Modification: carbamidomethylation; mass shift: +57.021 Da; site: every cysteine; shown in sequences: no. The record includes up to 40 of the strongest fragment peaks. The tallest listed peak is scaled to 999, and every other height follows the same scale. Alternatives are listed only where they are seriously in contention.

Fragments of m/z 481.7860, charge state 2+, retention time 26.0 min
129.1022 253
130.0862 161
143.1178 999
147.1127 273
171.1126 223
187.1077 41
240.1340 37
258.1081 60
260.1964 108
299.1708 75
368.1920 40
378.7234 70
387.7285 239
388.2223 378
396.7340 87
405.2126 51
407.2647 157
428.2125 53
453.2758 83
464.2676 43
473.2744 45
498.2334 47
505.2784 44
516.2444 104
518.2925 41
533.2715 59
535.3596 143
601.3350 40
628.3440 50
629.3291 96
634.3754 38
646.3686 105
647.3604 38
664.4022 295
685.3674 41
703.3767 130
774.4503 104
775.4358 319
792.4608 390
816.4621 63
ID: GLQEKFLK - very high
Modified residues: none
Elemental formula: C45H75N11O12
Calculated mass: 961.5597 Da
Measured neutral mass: 961.557 Da
Residues whose order the peaks leave open: none
Peak annotations:
147.1127	y_1
260.1964	y_2
407.2647	y_3
535.3596	y_4
664.4022	y_5
792.4608	y_6
396.7340	y_6++
453.2758	y_7++
171.1126	b_2
299.1708	b_3
428.2125	b_4
703.3767	b_6
816.4621	b_7
129.1022	y_1-H2O
130.0862	y_1-NH3
774.4503	y_6-H2O
775.4358	y_6-NH3
387.7285	y_6-H2O++
388.2223	y_6-NH3++
685.3674	b_6-H2O
143.1178	a_2
473.2744	precursor-NH3++
258.1081	int(QE)
405.2126	int(EKF)
533.2715	int(QEKF)

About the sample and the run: Sample details: run type: standard. Fragmentation mode: HCD. The peptides are synthetic standards.